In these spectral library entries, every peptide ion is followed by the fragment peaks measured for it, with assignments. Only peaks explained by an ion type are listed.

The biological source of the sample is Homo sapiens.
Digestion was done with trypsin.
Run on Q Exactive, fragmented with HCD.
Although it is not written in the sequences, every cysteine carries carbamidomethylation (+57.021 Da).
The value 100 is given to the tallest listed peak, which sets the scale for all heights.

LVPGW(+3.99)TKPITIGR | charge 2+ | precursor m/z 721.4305
155.081	3	int. PG
175.119	2	y1
185.165	12	a2
213.160	3	b2
230.150	1	int. TK
232.140	2	y2
345.155	9	int. PGW(+3.99)
446.203	7	int. PGW(+3.99)T
446.271	2	y4
529.803	4	y9-NH3++
538.316	2	y9++
557.820	1	y10-H2O++
566.827	6	y10++
574.298	8	int. PGW(+3.99)TK
606.347	8	y11-H2O++
615.352	100	y11++
639.383	1	y6-NH3
656.408	44	y6
664.887	4	y12++
784.503	12	y7
885.550	14	y8
1058.595	2	y9-NH3
1075.624	2	y9
1132.645	5	y10
1229.699	22	y11
ID confidence: 90%

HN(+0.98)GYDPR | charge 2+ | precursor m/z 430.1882
110.071	40	Imm-H
112.087	3	Imm-R-NH3
136.075	3	Imm-Y
158.092	2	y1-NH3
175.119	24	y1
225.098	2	a2
235.082	2	b2-H2O
253.093	23	b2
254.161	3	y2-H2O
255.145	14	y2-NH3
272.171	100	y2
292.104	2	b3-H2O
310.113	2	b3
445.181	3	a4
473.178	3	b4
570.193	4	b5-H2O
588.204	29	b5
607.283	2	y5
722.307	3	y6
ID confidence: 99%

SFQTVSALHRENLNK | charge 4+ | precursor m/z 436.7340
101.071	12	Imm-Q
110.071	6	Imm-H
120.081	40	Imm-F
129.102	22	y1-H2O
130.086	7	y1-NH3
131.082	4	y2++
147.112	10	y1
173.128	21	int. TV-CO
201.123	4	int. TV
207.113	100	a2
235.107	9	b2
261.155	9	y2
276.134	3	int. FQ
394.551	4	y10+++
455.745	13	y7++
512.288	14	y8++
547.806	13	y9++
582.317	4	y10-H2O++
582.808	8	y10-NH3++
591.321	57	y10++
640.855	8	y11++
691.378	5	y12++
742.384	5	b13++
773.422	4	y6
910.484	7	y7
ID confidence: 99%

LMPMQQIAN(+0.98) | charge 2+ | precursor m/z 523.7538
101.071	17	Imm-Q
104.053	7	Imm-M
116.034	3	y1-H2O
134.045	60	y1
187.071	6	y2-H2O
205.082	60	y2
217.137	78	a2
245.131	24	b2
342.184	5	b3
357.158	62	int. PMQ
370.208	6	int. QQI
388.164	6	int. MQQ
428.215	3	y4-H2O
473.224	3	b4
485.216	100	int. PMQQ
598.300	46	int. PMQQI
601.282	8	b5
669.338	11	int. PMQQIA
712.313	7	b6-NH3
729.340	34	b6
ID confidence: 99%